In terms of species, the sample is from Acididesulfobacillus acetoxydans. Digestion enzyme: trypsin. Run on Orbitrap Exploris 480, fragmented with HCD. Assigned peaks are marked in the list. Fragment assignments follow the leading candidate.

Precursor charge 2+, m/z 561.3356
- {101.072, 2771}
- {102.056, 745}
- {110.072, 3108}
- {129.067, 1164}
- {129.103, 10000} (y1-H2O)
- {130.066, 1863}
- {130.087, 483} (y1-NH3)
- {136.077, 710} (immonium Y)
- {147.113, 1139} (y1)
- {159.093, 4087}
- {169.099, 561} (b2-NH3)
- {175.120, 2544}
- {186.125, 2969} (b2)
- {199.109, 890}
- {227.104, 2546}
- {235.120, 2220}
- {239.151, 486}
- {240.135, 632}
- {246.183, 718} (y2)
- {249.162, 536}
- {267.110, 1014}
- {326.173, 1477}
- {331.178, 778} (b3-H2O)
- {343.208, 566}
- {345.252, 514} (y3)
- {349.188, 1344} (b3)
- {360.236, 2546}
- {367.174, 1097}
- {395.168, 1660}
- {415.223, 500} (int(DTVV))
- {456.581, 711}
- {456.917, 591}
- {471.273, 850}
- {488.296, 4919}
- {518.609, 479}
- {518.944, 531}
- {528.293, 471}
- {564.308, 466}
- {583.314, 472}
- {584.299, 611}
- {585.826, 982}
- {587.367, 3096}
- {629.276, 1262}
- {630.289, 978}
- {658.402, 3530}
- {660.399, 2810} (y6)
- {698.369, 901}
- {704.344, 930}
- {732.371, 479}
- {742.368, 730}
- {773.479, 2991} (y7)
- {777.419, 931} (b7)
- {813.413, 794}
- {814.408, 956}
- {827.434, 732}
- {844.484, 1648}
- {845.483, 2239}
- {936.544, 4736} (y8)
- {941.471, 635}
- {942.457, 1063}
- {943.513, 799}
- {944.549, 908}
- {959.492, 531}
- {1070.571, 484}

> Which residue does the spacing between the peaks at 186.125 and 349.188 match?
The interval measures 163.063 and matches tyrosine (Y), residue mass 163.063.

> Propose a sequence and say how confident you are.
- GKYIDTVVVK, 99%
Further peaks fit a co-eluting peptide: GAEHPHLAQKPEVWAVQGKR, charge 4, m/z 560.31; its peaks: 129.067 = b2, 175.120 = y1, 360.236 = y3, 395.168 = b4, 488.296 = y4, 587.367 = y5, 658.402 = y6, 742.368 = b7, 844.484 = y7